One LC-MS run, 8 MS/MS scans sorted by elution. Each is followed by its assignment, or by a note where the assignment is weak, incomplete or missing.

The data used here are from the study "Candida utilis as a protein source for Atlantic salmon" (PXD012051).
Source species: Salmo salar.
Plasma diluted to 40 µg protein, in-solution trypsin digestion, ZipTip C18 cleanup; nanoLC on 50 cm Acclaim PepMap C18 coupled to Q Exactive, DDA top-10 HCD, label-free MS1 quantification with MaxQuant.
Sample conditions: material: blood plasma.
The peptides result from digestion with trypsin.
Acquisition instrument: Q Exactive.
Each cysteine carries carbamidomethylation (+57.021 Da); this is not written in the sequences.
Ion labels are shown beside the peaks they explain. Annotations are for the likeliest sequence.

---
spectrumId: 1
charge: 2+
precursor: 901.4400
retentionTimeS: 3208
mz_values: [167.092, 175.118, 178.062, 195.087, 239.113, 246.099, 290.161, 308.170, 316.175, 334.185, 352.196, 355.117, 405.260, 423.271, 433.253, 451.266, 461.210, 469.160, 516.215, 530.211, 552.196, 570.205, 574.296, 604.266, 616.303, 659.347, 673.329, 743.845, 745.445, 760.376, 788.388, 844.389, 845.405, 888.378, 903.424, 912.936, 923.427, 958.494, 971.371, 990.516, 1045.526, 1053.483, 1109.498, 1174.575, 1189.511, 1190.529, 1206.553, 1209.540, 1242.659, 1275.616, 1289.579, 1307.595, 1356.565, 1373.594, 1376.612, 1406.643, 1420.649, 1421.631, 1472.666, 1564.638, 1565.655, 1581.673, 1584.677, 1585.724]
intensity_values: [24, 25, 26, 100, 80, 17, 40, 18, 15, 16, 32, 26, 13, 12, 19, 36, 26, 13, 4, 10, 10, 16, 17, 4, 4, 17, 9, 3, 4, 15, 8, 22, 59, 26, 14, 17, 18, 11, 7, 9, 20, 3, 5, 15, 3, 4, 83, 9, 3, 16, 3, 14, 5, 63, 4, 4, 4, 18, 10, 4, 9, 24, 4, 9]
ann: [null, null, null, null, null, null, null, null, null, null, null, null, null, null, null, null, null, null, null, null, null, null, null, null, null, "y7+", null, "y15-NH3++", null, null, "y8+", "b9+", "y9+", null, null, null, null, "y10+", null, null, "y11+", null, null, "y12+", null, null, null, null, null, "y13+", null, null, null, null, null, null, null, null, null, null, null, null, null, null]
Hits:
  AAVGPMTESLGEGQGQAAK (90%)
Elemental formula: C74H124N22O28S
Calculated monoisotopic mass: 1800.8676 Da
Precursor error: -1.2 ppm
Cleavages seen: 7 of 18
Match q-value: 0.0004
Organism: Salmo salar

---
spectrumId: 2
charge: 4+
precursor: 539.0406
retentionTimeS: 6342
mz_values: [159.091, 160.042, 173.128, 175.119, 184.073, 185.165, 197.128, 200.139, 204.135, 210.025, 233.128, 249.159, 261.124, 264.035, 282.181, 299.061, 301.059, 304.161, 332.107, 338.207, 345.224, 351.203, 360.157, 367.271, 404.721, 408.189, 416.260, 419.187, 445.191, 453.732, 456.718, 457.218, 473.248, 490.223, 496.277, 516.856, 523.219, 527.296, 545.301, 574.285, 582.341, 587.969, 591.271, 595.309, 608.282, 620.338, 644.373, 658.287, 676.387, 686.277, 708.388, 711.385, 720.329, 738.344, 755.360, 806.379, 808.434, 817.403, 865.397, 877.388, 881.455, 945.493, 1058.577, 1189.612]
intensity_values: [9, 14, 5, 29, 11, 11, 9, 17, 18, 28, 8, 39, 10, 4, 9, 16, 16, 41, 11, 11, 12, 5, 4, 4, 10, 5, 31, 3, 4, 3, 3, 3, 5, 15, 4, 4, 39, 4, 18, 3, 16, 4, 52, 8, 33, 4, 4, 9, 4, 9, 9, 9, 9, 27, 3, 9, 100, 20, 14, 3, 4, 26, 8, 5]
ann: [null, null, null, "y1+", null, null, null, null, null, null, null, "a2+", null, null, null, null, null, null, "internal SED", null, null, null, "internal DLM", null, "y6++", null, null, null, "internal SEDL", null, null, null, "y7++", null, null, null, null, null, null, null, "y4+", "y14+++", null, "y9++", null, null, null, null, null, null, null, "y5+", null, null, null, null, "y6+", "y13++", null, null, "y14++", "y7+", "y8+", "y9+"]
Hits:
  YILKSEDLMLHPEFFLR isolated at M+2 (99%)
Elemental formula: C102H155N23O26S
Calculated monoisotopic mass: 2150.1234 Da
Cleavages seen: 9 of 16
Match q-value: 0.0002
Organism: Salmo salar

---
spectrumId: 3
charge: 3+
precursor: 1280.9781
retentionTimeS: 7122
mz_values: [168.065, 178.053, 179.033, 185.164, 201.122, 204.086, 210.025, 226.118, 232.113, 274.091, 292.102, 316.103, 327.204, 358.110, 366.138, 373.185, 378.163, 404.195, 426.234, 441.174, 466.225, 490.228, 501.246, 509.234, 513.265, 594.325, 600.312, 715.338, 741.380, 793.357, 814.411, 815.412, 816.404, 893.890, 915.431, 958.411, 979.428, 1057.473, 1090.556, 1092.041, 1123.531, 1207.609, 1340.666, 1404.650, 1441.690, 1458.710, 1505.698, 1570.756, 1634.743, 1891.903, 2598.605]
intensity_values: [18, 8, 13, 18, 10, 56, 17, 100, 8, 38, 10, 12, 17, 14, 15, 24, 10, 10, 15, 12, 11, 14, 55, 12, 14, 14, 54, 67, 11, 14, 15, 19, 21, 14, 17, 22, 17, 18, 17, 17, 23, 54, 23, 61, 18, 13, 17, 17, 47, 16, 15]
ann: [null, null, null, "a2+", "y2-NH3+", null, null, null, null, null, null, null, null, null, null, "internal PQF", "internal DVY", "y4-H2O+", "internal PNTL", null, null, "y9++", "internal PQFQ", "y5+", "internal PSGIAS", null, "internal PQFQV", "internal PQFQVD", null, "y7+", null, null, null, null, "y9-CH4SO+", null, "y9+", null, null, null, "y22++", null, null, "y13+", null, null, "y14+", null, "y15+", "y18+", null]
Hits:
  LVPQFQVDVYIYEPSGIASVETPNTLGEHFSGM(+15.99)AK isolated at M+1 (55%)
  none of these (45%)

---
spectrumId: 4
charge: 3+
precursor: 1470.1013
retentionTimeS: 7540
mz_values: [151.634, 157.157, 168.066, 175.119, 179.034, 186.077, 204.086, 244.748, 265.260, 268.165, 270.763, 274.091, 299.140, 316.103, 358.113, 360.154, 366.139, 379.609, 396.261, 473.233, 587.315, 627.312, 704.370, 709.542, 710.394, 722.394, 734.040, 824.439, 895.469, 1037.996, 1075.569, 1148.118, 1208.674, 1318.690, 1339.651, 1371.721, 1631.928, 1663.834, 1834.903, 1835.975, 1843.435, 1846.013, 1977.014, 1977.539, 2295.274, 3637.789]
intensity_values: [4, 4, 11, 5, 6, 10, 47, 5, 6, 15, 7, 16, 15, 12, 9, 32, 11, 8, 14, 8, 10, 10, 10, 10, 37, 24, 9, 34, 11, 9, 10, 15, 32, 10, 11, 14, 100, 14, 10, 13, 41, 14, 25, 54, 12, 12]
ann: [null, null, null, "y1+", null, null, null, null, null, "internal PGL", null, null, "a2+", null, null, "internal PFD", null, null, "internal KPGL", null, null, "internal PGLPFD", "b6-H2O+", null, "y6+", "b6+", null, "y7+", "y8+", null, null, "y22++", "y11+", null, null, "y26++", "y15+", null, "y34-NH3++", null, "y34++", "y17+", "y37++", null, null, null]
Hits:
  YYKPGLPFDIMIQVGFQDGSPAHN(+0.98)VPVQVSLLANPITSHR isolated at M+1 (90%)
Elemental formula: C202H308N52O57S
Calculated monoisotopic mass: 4406.2522 Da
Cleavages seen: 11 of 39
Organism: Salmo salar

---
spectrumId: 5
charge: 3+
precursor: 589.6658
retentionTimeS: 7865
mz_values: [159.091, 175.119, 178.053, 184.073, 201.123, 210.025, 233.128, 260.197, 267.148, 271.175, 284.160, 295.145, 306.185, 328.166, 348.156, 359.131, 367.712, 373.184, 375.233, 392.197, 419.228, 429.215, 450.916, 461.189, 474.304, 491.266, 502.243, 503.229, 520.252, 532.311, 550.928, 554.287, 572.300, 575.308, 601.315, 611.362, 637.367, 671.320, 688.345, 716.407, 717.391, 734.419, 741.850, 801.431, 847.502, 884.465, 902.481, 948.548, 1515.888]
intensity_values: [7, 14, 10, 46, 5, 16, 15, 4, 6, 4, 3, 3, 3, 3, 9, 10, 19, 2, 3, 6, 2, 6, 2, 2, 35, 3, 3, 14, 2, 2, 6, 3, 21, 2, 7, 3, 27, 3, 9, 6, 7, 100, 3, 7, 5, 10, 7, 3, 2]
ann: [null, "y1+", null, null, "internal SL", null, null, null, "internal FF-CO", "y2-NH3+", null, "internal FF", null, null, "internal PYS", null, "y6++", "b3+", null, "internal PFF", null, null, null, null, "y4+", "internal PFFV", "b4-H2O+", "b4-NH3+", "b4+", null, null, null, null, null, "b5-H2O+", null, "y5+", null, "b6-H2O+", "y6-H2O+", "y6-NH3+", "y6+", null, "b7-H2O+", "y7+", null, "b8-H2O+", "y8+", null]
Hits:
  QPFFVSLTLPYSVIR (99%)
Elemental formula: C86H131N19O21
Calculated monoisotopic mass: 1765.9767 Da
Precursor error: -0.6 ppm
Cleavages seen: 8 of 14
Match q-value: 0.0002

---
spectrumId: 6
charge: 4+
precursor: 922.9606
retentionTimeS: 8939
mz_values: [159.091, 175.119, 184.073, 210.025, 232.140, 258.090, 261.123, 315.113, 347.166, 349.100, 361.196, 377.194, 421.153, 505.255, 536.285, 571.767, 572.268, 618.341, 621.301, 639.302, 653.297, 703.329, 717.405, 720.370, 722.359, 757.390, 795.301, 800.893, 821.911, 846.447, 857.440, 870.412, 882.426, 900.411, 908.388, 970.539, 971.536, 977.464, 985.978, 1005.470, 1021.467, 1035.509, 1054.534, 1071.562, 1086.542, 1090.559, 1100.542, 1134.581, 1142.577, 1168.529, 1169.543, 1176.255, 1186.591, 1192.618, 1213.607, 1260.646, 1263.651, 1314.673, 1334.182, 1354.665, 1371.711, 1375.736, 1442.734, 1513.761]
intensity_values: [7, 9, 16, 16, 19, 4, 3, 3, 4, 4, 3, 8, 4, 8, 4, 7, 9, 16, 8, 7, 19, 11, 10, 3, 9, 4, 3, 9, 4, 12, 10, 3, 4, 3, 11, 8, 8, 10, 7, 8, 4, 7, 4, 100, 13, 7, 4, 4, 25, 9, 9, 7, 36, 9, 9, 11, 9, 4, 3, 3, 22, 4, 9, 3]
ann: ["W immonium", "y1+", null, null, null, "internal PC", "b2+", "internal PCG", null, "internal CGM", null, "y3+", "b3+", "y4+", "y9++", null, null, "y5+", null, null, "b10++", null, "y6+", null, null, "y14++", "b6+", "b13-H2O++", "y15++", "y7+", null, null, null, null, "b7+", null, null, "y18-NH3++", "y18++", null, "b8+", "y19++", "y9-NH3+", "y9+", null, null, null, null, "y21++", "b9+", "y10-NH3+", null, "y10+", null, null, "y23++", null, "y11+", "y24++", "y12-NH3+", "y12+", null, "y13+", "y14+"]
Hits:
  YPCGMWILFHVLTVQAEEAAGKDPQEVLQAMR isolated at M+1 (99%)
Elemental formula: C165H255N43O47S3
Calculated monoisotopic mass: 3686.8048 Da
Cleavages seen: 23 of 31
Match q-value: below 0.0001
Organism: Salmo salar

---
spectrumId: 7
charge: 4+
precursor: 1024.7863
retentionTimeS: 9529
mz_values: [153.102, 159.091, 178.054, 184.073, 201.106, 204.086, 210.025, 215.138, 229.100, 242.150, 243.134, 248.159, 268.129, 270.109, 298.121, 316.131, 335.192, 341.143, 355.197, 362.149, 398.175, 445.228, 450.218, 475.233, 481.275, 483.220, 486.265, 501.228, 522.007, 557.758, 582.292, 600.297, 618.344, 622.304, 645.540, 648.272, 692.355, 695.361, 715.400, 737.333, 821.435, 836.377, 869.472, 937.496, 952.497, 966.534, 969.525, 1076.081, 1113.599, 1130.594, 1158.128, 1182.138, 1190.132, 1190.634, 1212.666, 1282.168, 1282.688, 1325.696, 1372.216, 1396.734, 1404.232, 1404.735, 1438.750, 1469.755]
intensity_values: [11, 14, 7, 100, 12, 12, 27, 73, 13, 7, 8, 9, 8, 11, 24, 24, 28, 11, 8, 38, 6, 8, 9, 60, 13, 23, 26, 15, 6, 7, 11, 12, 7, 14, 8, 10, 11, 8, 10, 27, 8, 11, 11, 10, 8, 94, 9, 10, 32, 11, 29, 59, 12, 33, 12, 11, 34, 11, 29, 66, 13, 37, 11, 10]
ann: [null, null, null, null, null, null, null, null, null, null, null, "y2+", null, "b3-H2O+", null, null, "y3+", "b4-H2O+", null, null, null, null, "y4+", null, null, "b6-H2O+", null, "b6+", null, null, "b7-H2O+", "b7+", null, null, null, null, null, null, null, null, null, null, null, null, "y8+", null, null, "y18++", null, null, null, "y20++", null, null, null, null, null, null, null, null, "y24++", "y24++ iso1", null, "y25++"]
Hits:
  GTEAAAVTTIEIMPM(+15.99)SLPDTIMLNRPFLLFILEDSTK isolated at M+1 (70%)
  GTEAAAVTTIEIMPMSLPDTIM(+15.99)LNRPFLLFILEDSTK isolated at M+1 (10%)
  none of these (20%)
The doubt is over which residue is modified.

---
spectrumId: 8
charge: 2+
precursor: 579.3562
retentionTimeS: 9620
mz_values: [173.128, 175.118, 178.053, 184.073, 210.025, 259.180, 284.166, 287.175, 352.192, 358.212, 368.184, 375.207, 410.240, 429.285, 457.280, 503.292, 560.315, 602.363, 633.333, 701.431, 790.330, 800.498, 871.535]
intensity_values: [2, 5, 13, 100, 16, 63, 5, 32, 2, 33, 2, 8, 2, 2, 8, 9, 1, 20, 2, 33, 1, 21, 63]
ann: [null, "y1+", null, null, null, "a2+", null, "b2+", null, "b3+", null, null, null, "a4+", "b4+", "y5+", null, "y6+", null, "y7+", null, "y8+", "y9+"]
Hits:
  (+26.02)-FLAVVVSALGR (85%)
  none of these (15%)
Calculated monoisotopic mass: 1156.6968 Da
Precursor error: +0.9 ppm
Cleavages seen: 6 of 10
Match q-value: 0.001